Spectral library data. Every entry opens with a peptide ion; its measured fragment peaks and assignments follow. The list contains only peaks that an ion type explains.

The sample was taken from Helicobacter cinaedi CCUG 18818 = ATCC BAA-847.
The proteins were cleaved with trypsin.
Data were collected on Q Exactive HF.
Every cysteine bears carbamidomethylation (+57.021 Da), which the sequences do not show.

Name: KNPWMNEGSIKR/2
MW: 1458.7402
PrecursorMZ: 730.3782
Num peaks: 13
159.092 10 immonium W
175.119 18 y1
226.118 21 b2-NH3
243.146 16 b2
256.143 12 internal PW-CO
284.139 23 internal PW
560.349 23 y5
609.307 52 y10++
803.434 41 y7
917.444 10 y8-NH3
934.476 45 y8
1120.554 24 y9
1217.606 100 y10
Confidence: 0.99

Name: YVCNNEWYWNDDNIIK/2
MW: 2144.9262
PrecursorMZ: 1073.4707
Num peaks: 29
129.102 28 y1-H2O
130.087 17 y1-NH3
133.043 59 immonium C(cam)
136.076 95 immonium Y
147.113 35 y1
159.091 20 immonium W
235.144 94 a2
244.092 18 internal NE
260.197 23 y2
263.138 32 b2
275.080 36 internal CN
350.150 15 internal WY
358.135 14 internal NNE
389.123 36 internal CNN
423.169 28 b3
459.149 17 internal NDDN
487.325 39 y4
518.165 46 internal CNNE
602.347 24 y5
634.228 17 b5-NH3
717.379 19 y6
763.274 21 b6-NH3
780.295 15 b6
831.422 72 y7
949.351 14 b7-NH3
1000.468 18 y8-NH3
1017.502 100 y8
1180.562 81 y9
1366.640 47 y10
Confidence: 0.99

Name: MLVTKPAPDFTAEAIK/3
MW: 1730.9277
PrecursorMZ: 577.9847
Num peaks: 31
104.053 22 immonium M
120.081 7 immonium F
129.102 76 y1-H2O
130.086 6 y1-NH3
141.102 6 internal PA-CO
147.113 9 y1
169.097 9 internal PA
173.130 3 internal VT-CO
185.165 7 internal LV-CO
201.123 3 internal VT
212.139 6 internal TK-H2O
213.087 5 internal PD
213.160 4 internal LV
217.137 100 a2
230.150 31 internal TK
245.132 26 b2
260.197 5 y2
331.233 7 y3
373.172 6 internal TAEA
460.279 5 y4
496.261 12 y9++
531.312 7 y5
580.302 3 y11++
632.358 8 y6
644.353 9 y12++
779.425 12 y7
894.460 7 y8
991.511 30 y9
1062.547 6 y10
1141.592 6 y11-H2O
1159.600 62 y11
Confidence: 0.99